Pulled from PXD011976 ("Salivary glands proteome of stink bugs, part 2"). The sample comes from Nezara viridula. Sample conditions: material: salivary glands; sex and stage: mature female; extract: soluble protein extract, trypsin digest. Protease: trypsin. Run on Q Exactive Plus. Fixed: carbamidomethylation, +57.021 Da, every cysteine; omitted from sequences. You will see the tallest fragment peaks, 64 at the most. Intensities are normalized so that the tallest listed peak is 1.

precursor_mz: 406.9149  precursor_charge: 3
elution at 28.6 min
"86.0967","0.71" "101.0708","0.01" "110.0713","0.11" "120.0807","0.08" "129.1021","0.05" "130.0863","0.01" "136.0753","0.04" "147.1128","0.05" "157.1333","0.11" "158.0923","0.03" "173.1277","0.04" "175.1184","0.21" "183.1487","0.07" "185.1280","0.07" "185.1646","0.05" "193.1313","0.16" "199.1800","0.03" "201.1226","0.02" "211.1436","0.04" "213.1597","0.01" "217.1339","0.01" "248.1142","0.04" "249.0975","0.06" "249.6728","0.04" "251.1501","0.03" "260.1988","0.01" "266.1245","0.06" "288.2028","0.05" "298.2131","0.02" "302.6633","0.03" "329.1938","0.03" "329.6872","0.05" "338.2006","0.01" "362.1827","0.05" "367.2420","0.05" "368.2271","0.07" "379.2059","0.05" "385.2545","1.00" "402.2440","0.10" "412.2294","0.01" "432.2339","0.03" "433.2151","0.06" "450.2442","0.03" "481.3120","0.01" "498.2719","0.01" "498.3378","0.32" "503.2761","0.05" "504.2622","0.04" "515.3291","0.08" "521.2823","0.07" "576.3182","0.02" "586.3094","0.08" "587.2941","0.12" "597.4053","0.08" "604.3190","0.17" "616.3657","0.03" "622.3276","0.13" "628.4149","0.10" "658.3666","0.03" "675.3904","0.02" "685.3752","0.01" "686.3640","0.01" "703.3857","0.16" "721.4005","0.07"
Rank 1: QHLAATVLPIR - 99%
Mods: none
Formula: C55H95N17O14
Calculated monoisotopic mass: 1217.7244 Da
Bond coverage: 9 of 10
Protein: GMP synthase (glutamine-hydrolyzing) (NEZAVI_LOCUS15272, A0A9P0HT90)
Position in protein: 493-503
Measured neutral mass: 1217.723 Da
Annotation:
"86.0967","0.71"[L/I immonium] "101.0708","0.01"[a1] "110.0713","0.11"[H immonium] "120.0807","0.08"[?] "129.1021","0.05"[?] "130.0863","0.01"[?] "136.0753","0.04"[?] "147.1128","0.05"[?] "157.1333","0.11"[LA-28 internal] "158.0923","0.03"[y1-17] "173.1277","0.04"[TV-28 internal] "175.1184","0.21"[y1] "183.1487","0.07"[LP-28 internal] "185.1280","0.07"[LA internal] "185.1646","0.05"[VL-28 internal] "193.1313","0.16"[y3^2] "199.1800","0.03"[?] "201.1226","0.02"[TV internal] "211.1436","0.04"[LP internal] "213.1597","0.01"[VL internal] "217.1339","0.01"[?] "248.1142","0.04"[b2-18] "249.0975","0.06"[b2-17] "249.6728","0.04"[y4^2] "251.1501","0.03"[HL internal] "260.1988","0.01"[?] "266.1245","0.06"[b2] "288.2028","0.05"[y2] "298.2131","0.02"[?] "302.6633","0.03"[b6-18^2] "329.1938","0.03"[?] "329.6872","0.05"[?] "338.2006","0.01"[?] "362.1827","0.05"[b3-17] "367.2420","0.05"[y3-18] "368.2271","0.07"[y3-17] "379.2059","0.05"[b3] "385.2545","1.00"[y3] "402.2440","0.10"[?] "412.2294","0.01"[?] "432.2339","0.03"[b4-18] "433.2151","0.06"[b4-17] "450.2442","0.03"[b4] "481.3120","0.01"[y4-17] "498.2719","0.01"[?] "498.3378","0.32"[y4] "503.2761","0.05"[b5-18] "504.2622","0.04"[?] "515.3291","0.08"[?] "521.2823","0.07"[b5] "576.3182","0.02"[?] "586.3094","0.08"[?] "587.2941","0.12"[?] "597.4053","0.08"[y5] "604.3190","0.17"[b6-18] "616.3657","0.03"[?] "622.3276","0.13"[b6] "628.4149","0.10"[?] "658.3666","0.03"[?] "675.3904","0.02"[?] "685.3752","0.01"[?] "686.3640","0.01"[?] "703.3857","0.16"[b7-18] "721.4005","0.07"[b7]